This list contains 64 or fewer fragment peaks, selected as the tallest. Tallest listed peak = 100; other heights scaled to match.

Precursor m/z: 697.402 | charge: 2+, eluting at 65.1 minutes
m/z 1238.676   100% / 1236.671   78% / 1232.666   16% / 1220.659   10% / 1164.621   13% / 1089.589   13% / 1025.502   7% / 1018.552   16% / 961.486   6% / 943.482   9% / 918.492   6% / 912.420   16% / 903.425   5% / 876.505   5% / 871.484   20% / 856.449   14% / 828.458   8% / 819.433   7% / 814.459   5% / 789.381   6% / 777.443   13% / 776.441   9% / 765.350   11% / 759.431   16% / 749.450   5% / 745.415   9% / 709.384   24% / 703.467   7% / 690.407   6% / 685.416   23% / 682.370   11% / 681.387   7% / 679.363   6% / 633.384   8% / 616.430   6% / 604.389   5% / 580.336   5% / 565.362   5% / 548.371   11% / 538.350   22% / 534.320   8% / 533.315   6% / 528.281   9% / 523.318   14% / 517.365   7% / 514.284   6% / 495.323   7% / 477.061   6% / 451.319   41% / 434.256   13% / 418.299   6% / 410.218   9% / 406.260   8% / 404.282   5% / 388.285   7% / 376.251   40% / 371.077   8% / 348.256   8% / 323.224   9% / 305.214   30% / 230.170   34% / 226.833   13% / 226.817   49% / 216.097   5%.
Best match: [TMTpro]-AFGEFSK[TMTpro]
Chance of being right: 99%
Calculated monoisotopic mass: 1392.7898 Da
Share of listed intensity explained: 32%
Protein match: Uncharacterized protein (Bd0173, Q6MRB7)
Residues: 705-711
Order not fixed by the main ion series: none
Explained peaks:
y1	451.32
y2	538.35
y3	685.42
y4	814.46
y5	871.48
y6	1018.55
b1	376.25
b2	523.32
b3	580.34
b4	709.38
b5	856.45
b6	943.48
a1	348.26
a2	495.32
a4	681.39
a5	828.46
whole tag	305.21

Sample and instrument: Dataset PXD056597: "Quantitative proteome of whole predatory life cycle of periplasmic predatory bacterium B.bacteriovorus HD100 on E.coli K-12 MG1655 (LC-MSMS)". Sample: Bdellovibrio bacteriovorus HD100. Sample details: strain: HD100 and K-12 MG1655; material: cell pellet; genotype: wild type; medium: Ca/HEPES buffer. The protease used was trypsin. The spectra were recorded on Orbitrap Fusion Lumos.